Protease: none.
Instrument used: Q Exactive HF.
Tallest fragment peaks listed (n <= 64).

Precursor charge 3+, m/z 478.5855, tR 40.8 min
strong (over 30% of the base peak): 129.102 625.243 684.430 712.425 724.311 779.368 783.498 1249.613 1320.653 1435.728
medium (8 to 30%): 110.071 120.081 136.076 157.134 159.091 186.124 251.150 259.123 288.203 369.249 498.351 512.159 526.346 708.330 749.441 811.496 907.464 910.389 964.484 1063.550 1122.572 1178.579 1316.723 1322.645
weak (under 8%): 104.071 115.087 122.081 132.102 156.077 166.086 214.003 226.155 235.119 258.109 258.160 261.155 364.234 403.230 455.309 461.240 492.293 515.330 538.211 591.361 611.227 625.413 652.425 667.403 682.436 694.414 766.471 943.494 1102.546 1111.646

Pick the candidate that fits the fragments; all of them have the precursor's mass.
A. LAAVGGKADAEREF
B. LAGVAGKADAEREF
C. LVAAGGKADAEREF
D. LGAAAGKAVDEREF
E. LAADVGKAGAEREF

E, peptide LAADVGKAGAEREF. b and y ions matched to peaks: 4 for A, 3 for B, 2 for C, 2 for D and 9 for E.

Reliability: 0.99
Labelled peaks:
120.081 → F immonium
157.134 → a2
166.086 → y1
258.109 → internal-AAD
708.330 → y6
779.368 → y7
907.464 → y8
964.484 → y9
1063.550 → y10
1178.579 → y11
1249.613 → y12
1320.653 → y13